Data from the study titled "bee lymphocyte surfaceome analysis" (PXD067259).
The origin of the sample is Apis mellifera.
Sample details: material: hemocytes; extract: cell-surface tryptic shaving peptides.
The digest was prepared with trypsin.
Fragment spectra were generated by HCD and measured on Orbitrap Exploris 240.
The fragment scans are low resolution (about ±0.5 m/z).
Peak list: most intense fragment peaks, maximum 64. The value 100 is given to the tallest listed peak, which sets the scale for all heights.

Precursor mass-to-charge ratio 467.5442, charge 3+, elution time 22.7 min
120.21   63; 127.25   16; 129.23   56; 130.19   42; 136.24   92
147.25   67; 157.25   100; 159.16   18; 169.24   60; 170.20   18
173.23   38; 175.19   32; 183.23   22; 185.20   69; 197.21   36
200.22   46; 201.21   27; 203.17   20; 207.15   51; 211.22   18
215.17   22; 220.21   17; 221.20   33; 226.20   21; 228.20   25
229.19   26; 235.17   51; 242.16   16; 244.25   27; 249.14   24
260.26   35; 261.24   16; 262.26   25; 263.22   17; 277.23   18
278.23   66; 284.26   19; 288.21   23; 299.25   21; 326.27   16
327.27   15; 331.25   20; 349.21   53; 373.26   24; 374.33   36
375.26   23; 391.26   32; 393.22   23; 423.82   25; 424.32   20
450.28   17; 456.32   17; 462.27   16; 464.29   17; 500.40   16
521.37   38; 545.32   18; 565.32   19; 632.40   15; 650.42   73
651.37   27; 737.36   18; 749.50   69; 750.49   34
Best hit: AYNIAMGDTADMK, probability 0.99
Formula: C58H93N15O21S2 | Intensity explained: 28% | Cleavages seen: 9 of 12 | Species: Apis mellifera | Measured neutral mass: 1399.611 Da
Assignments: y1 147.25; y2 278.23; y3 393.22; y4 464.29; y5 565.32; y7 737.36; b2 235.17; b3 349.21; b4 462.27; y1-H2O 129.23; y2-H2O 260.26; b3-H2O 331.25; a2 207.15; immonium Y 136.24